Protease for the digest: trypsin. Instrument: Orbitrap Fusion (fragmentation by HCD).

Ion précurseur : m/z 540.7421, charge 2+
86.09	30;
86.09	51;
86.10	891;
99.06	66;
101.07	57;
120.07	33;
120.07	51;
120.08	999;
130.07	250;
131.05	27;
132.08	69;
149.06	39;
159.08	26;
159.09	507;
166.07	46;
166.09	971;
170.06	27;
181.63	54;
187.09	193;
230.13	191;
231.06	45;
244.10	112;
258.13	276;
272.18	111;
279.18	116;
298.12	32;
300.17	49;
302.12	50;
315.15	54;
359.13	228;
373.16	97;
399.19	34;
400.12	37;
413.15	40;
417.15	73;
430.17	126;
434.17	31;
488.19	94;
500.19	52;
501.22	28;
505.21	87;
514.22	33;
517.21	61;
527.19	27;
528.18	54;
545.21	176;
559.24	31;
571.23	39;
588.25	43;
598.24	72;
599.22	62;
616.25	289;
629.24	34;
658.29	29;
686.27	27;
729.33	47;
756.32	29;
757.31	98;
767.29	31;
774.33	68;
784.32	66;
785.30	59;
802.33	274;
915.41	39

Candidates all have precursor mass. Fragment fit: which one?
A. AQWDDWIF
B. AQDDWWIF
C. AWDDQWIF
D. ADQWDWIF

Selected: C, AWDDQWIF. Matched b and y ions by option: 6 for A, 5 for B, 8 for C and 6 for D.

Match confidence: high
Peak annotations: imm. F 120.08, y1 166.09, imm. L/I 86.10, imm. W 159.09, b5 616.25, b2 258.13, b6 802.33, internal-DDQ 359.13, a2 230.13, internal-WDDQ 545.21, y2 279.18, internal-DQ 244.10, internal-WI-CO 272.18, b3 373.16, b4 488.19, internal-WDD 417.15, b5-H2O 598.24, a6 774.33, b6-H2O 784.32, b5-NH3 599.22, b6-NH3 785.30, imm. Q 101.07, internal-QW 315.15, internal-WD 302.12, internal-WI 300.17, internal-DD 231.06, a5 588.25, b7 915.41